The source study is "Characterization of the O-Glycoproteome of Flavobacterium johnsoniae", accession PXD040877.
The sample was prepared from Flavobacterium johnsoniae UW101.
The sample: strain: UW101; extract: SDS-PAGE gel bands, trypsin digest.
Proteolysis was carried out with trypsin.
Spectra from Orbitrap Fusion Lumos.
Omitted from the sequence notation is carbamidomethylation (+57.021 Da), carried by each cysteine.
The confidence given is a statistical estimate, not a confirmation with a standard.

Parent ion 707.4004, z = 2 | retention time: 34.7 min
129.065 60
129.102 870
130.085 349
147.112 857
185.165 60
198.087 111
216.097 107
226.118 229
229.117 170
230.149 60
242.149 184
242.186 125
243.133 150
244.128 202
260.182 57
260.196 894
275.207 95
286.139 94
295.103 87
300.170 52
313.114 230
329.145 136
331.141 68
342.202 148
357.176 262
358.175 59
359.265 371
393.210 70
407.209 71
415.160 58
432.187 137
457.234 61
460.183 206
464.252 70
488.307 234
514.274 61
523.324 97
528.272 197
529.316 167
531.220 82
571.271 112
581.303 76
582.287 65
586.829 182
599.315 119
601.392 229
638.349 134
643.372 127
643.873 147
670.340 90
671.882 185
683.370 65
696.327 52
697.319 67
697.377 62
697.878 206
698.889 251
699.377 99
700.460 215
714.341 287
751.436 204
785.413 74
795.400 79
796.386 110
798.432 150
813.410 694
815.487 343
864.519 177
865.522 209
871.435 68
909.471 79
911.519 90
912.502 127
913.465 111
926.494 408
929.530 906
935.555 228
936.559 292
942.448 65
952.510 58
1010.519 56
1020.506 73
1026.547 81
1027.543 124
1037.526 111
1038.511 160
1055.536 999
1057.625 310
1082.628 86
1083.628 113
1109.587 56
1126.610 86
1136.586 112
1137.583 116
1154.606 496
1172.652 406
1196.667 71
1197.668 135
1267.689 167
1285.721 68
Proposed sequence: AGLDKNDVLEVLK - 99%
Chemical formula: C62H108N16O21; Theoretical neutral mass: 1412.7875 Da; Precursor error: -0.9 ppm; Intensity explained: 73%; Source protein: DSBA oxidoreductase (Fjoh_2718, A5FGC4); Position in protein: 144-156
Annotation: b2 (129.065), y1-18 (129.102), y1-17 (130.085), y1 (147.112), internal LD (229.117), b3 (242.149), y2-18 (242.186), internal LE (243.133), internal DK (244.128), y2 (260.196), internal GLD (286.139), internal NDV (329.145), internal VLE (342.202), b4 (357.176), internal DKN (358.175), y3 (359.265), b8(2+) (407.209), y4 (488.307), b10(2+) (528.272), y9(2+) (529.316), b6-18 (581.303), b6-17 (582.287), y10(2+) (586.829), b6 (599.315), y5 (601.392), y11(2+) (643.372), y11(2+) M+1 (643.873), y12(2+) (671.882), b7-18 (696.327), b7-17 (697.319), precursor-17(2+) (698.889), y6 (700.460), b7 (714.341), a8 (785.413), b8-18 (795.400), b8-17 (796.386), b8 (813.410), y7 (815.487), b9-17 (909.471), y8-18 (911.519), y8-17 (912.502), b9 (926.494), y8 (929.530), a10 (1027.543), b10-18 (1037.526), b10-17 (1038.511), b10 (1055.536), y9 (1057.625), a11 (1126.610), b11-18 (1136.586), b11-17 (1137.583), b11 (1154.606), y10 (1172.652), b12 (1267.689)
Likely also present: QSNFAILDFTKK [z=2] - b2 (216.097), y2 (275.207), y4 (523.324), y5 (638.349), y6 (751.436), y7 (864.519), y8 (935.555), y9 (1082.628), y10 (1196.667)